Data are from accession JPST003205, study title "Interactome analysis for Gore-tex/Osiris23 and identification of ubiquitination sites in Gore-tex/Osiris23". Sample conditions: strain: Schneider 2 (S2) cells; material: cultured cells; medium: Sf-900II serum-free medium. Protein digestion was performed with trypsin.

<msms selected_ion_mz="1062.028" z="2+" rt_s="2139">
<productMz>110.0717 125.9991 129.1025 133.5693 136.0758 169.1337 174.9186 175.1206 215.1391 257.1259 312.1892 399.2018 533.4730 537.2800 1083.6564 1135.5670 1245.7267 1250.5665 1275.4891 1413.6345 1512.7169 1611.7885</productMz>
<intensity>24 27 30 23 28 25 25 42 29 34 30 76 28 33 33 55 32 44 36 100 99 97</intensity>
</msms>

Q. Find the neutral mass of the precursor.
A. A neutral mass of 2122.041 Da follows from (m/z − 1.00728) × 2.

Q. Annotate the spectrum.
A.
1413.6345: y11
1512.7169: y12
1611.7885: y13
399.2018: b5
1135.5670: y9
1250.5665: y10
175.1206: y1
257.1259: b3
537.2800: y4
136.0758: Imm-Y

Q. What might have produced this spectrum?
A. GAQAAIVVYDIQNQDSFQR, very high, 99%

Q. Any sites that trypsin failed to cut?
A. No site was missed.